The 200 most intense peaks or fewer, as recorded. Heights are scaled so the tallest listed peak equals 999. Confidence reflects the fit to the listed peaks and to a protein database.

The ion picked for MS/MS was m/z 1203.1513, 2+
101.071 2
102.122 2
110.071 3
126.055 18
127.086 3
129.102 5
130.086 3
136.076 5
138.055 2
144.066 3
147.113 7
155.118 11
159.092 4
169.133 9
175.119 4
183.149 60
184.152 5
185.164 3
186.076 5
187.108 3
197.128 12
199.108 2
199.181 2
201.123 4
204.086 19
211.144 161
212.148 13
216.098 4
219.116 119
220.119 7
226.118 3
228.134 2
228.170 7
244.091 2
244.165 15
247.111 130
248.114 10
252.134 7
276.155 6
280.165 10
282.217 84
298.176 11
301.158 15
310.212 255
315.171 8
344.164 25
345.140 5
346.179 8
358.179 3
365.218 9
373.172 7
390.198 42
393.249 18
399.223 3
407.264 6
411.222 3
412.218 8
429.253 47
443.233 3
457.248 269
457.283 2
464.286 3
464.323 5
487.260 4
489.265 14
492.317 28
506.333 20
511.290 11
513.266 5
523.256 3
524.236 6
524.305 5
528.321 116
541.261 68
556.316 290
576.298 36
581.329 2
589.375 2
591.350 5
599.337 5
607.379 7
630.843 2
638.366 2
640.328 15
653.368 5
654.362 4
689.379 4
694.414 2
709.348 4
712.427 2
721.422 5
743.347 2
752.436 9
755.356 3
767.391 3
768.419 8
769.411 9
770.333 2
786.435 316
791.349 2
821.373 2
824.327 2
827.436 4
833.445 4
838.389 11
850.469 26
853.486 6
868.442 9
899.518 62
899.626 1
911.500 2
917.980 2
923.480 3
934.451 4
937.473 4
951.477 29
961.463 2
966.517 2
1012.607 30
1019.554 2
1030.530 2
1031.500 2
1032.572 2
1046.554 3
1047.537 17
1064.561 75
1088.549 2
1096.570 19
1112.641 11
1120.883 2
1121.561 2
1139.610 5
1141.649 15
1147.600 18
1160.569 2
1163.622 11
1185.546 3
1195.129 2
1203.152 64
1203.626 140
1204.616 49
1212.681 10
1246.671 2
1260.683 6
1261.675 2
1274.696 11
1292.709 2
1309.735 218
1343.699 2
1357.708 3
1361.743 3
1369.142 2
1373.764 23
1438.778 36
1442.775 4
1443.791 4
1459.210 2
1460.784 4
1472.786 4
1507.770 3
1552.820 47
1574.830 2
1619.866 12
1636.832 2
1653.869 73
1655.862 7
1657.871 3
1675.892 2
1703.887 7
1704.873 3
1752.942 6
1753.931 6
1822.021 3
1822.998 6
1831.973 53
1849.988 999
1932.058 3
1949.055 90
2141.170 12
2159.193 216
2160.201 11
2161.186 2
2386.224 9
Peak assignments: 147.11 -> y1 +K, 276.16 -> y2 +E, 390.20 -> y3 +N, 489.27 -> y4 +V, 576.30 -> y5 +S, 689.38 -> y6 +L, 786.44 -> y7 +P, 899.52 -> y8 +L, 1012.61 -> y9 +L, 1212.68 -> y11 +T[Formyl]A, 1309.74 -> y12 +P, 1438.78 -> y13 +E, 1552.82 -> y14 +N, 1653.87 -> y15 +T, 827.44 -> y15²⁺, 1752.94 -> y16 +V, 1849.99 -> y17 +P, 1949.06 -> y18 +V, 2159.19 -> y20 +PL, 247.11 -> b2 +M[Oxidation]V, 344.16 -> b3 +P, 457.25 -> b4 +L, 556.32 -> b5 +V, 653.37 -> b6 +P, 752.44 -> b7 +V, 853.49 -> b8 +T, 1096.57 -> b10 +NE, 1619.87 -> b15, 129.10 -> y1-H2O, 130.09 -> y1-NH3, 373.17 -> y3-NH3, 768.42 -> y7-H2O, 769.41 -> y7-NH3, 1292.71 -> y12-NH3, 1636.83 -> y15-NH3, 1831.97 -> y17-H2O, 966.52 -> y18-NH3²⁺, 2141.17 -> y20-H2O, 280.17 -> b3-CH4SO, 393.25 -> b4-CH4SO, 492.32 -> b5-CH4SO, 1032.57 -> b10-CH4SO, 219.12 -> a2, 429.25 -> a4, 528.32 -> a5, 1203.15 -> p²⁺, 169.13 -> internal VP-CO, 183.15 -> internal PL-CO, 187.11 -> internal SV, 197.13 -> internal VP, 201.12 -> internal VT, 211.14 -> internal PL, 216.10 -> internal TN, 244.09 -> internal NE, 298.18 -> internal PVT, 310.21 -> internal VPL, 345.14 -> internal TNE, 407.26 -> internal PLVP, 411.22 -> internal PT[Formyl]AL, 412.22 -> internal PVTN, 506.33 -> internal PLVPV, 511.29 -> internal PLSVN, 524.31 -> internal PT[Formyl]ALL, 541.26 -> internal PVTNE, 607.38 -> internal PLVPVT, 640.33 -> internal PLSVNE, 184.15 -> internal PL-CO+i, 212.15 -> internal PL+i, 220.12 -> a2+i, 248.11 -> b2+i, 1753.93 -> y16+i, 2160.20 -> y20+i
Possible sequences:
1. M[Oxidation]VPLVPVTNEPT[Formyl]ALLPLSVNEK (prob. 85%)
Modifications: oxidation on M1 and formylation on T12
Precursor error: -1.8 ppm
Backbone bonds with an ion: 19 of 21
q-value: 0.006
Observed mass: 2404.288 Da
Order not shown by the fragments: M1-V2, T12-A13

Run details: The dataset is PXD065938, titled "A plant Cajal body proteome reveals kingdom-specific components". Source species: Nicotiana benthamiana. Recorded for this sample: material: leaf nuclear fractions and isolated Cajal bodies; extract: fluorescence-activated sorted nuclei and particles, crosslink reversed; method: label-free, Orbitrap Exploris 480, top20 HCD; pooled peak list. Proteolysis: trypsin. Note that fragments of known charge are reported as if singly charged.